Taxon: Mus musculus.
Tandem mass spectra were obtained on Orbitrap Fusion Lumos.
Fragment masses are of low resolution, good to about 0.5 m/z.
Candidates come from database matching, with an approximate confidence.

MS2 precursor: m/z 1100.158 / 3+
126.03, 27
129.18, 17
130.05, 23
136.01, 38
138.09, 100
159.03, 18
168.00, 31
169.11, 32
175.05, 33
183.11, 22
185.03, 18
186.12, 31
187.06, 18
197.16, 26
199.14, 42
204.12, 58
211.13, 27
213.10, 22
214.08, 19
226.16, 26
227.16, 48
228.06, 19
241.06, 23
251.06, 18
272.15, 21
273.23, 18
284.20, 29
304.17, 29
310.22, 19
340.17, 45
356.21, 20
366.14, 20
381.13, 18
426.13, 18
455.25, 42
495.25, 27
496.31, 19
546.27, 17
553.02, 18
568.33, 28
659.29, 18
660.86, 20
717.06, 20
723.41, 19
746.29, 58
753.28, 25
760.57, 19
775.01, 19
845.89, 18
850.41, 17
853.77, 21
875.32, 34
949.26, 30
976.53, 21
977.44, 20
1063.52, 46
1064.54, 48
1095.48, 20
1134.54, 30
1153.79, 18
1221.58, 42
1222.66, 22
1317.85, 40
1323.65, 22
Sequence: LPELDPRGS(ph)DEENLDSETSASTESLLEER, likely; LPELDPRGSDEENLDS(ph)ETSASTESLLEER, unlikely; LPELDPRGSDEENLDSET(ph)SASTESLLEER, unlikely
Localization is not certain.
Organism: Mus musculus | Neutral mass: 3297.452 Da
Ions assigned (first sequence):
mz,ion
175.05,y1
183.11,a2
211.13,b2
227.16,b4++
304.17,y2
340.17,b3
546.27,y4
568.33,b5
659.29,y5
660.86,b12-H3PO4++
746.29,y6
875.32,y7 or b16-H3PO4++
976.53,y8
1063.52,y9
1134.54,y10
1221.58,y11
1222.66,y11 13C
1317.85,y23++